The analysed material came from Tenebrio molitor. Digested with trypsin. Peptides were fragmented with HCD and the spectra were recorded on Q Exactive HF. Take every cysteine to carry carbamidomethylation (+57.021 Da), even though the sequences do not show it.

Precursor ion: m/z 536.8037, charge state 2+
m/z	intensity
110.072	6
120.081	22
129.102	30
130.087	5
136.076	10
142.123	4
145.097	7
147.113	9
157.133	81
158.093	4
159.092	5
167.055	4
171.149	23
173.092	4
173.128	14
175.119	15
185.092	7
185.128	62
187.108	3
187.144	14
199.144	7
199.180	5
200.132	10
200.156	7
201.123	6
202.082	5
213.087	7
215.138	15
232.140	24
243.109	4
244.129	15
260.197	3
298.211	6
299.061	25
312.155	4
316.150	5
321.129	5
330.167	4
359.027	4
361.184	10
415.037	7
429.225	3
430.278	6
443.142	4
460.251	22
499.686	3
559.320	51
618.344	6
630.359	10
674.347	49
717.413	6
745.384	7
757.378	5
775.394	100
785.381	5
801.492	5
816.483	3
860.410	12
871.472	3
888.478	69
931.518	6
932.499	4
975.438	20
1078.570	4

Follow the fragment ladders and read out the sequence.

For precursor m/z 536.8037 and charge 2+: neutral mass 1071.593 Da.

y series (read from the C-terminus; start 19.018, water plus a proton):
y1 175.119: +156.101 = R
y2 232.140: +57.021 = G
y3 361.184: +129.044 = E
y4 460.251: +99.067 = V
y5 559.320: +99.069 = V
y6 674.347: +115.027 = D
y7 775.394: +101.047 = T
y8 888.478: +113.084 = L/I
What remains between the final y ion and the whole peptide (MH+)? 184.12 = possibly A + L/I

b series, read from the N-terminus, starting from a proton (1.007):
b2 185.128: +184.121 = possibly A + L/I
b3 298.211: +113.083 = L/I

Sequence with mass gaps: <gap 184.121>LTDVVEGR. Leu and Ile weigh the same, so both are written L.

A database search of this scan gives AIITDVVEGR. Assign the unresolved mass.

184.121 Da is AI, whose residues add up to 184.121.
Peptide mass: 1071.592 Da (calculated).

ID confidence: almost certain, 99%
Marked peaks: 175.119 y1 +R, 232.140 y2 +G, 361.184 y3 +E, 460.251 y4 +V, 559.320 y5 +V, 674.347 y6 +D, 775.394 y7 +T, 888.478 y8 +I, 185.128 b2 +AI, 298.211 b3 +I, 158.093 y1-NH3, 757.378 y7-H2O, 157.133 a2, 171.149 internal VV-CO, 187.144 internal IT-CO, 199.144 internal VV, 215.138 internal IT, 312.155 internal ITD-H2O, 316.150 internal TDV, 330.167 internal ITD